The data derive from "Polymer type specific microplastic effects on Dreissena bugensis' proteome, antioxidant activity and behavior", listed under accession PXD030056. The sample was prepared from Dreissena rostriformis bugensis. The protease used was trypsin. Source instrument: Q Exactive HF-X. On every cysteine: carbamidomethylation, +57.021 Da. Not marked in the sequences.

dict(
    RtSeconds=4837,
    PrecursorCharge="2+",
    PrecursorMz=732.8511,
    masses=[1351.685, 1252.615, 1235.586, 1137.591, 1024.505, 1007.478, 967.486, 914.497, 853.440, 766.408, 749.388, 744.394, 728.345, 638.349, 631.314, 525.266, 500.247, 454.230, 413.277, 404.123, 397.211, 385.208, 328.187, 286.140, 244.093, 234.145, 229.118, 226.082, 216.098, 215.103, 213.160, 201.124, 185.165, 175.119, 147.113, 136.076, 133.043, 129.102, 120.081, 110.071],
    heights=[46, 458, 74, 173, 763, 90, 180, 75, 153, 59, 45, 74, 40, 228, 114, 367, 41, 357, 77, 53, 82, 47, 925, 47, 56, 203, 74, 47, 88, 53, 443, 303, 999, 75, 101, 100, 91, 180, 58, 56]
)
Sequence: NECFGLLGQNGAGK - fairly confident
Modifications: only the fixed ones; Formula: C61H97N19O21S; Mass error: +3.4 ppm; Intensity explained: 13%; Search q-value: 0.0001; Observed mass: 1463.688 Da
Annotated peaks:
120.081	Imm-F
129.102	y1-H2O
133.043	Imm-C(cam)
147.113	y1
216.098	a2
226.082	b2-H2O
244.093	b2
404.123	b3
631.314	y7
744.394	y8
914.497	y10